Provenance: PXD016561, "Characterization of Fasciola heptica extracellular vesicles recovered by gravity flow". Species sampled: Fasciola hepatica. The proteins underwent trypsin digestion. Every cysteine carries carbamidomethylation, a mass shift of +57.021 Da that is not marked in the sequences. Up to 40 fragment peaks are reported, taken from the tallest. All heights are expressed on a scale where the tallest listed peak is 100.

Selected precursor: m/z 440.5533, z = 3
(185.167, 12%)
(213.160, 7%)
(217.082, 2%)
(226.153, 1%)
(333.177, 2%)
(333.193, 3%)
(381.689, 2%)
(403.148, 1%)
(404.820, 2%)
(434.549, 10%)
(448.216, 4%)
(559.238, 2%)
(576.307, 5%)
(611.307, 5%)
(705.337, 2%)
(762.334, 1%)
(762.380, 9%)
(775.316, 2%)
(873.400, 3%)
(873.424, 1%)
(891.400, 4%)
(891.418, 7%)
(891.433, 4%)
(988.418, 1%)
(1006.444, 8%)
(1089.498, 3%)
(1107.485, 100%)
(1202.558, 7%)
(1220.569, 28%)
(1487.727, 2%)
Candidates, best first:
#1 VLTDEGEKDASR 99%
Monoisotopic mass: 1318.6365 Da
Mass error: +1.2 ppm
Backbone bonds with an ion: 8 of 11
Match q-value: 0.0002
Protein: Annexin (D915_000997, A0A4E0S3V8)
Position in protein: 145-156
Observed mass: 1318.638 Da
Order taken from the database: G6-E7, A10-R12
Fragment annotation: 185.167 [a2] | 213.160 [b2] | 217.082 [int TD] | 333.193 [y3] | 381.689 [y7^2] | 403.148 [int TDEG] | 434.549 [parent-18^3] | 448.216 [y4] | 576.307 [y5] | 762.380 [y7] | 873.400 [y8-18] | 891.418 [y8] | 988.418 [y9-18] | 1006.444 [y9] | 1089.498 [y10-18] | 1107.485 [y10] | 1202.558 [y11-18] | 1220.569 [y11]